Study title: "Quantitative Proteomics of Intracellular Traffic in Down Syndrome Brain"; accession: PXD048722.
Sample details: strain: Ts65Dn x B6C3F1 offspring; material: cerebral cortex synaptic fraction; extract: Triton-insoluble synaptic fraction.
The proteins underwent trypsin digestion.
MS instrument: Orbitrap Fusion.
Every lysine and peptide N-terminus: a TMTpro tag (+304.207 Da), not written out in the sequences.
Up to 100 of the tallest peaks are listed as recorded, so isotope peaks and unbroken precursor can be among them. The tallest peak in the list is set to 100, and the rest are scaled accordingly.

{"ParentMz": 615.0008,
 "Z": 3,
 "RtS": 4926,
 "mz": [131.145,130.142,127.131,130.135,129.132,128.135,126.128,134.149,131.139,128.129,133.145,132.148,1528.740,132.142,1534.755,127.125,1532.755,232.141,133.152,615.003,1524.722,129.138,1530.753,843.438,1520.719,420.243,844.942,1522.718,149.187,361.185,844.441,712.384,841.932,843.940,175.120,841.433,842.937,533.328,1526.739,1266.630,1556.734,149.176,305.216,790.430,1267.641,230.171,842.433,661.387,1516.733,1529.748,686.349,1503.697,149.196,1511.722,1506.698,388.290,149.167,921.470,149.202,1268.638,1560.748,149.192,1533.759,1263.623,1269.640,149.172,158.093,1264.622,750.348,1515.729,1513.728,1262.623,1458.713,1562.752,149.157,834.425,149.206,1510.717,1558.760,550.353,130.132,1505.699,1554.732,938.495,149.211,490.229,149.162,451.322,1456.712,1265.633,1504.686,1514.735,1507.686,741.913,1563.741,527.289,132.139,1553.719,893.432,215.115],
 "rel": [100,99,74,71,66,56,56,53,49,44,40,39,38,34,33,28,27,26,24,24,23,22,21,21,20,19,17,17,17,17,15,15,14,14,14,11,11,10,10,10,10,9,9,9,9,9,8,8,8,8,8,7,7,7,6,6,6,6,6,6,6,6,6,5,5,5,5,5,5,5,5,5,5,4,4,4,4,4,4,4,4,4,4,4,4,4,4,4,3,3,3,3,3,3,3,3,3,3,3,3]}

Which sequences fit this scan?
DLQEMKEEGR - near certain, 99%

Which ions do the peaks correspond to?
tag reporter at 126.128, tag reporter at 127.125, tag reporter at 127.131, tag reporter at 128.129, tag reporter at 128.135, tag reporter at 129.132, tag reporter at 129.138, tag reporter at 130.132, tag reporter at 130.135, tag reporter at 130.142, tag reporter at 131.139, tag reporter at 131.145, tag reporter at 132.139, tag reporter at 132.142, tag reporter at 132.148, tag reporter at 133.145, tag reporter at 133.152, tag reporter at 134.149, y_1-NH3 at 158.093, y_1 at 175.120, y_2-NH3 at 215.115, y_2 at 232.141, whole tag at 305.216, y_3 at 361.185, b_1 at 420.243, y_4 at 490.229, y_6^2 at 527.289, b_2 at 533.328, precursor^3 at 615.003, b_3 at 661.387, y_9^2 at 712.384, b_7^2 at 741.913, b_4 at 790.430, b_5 at 921.470

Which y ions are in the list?
y1, y2, y3, y4, y6 and y9.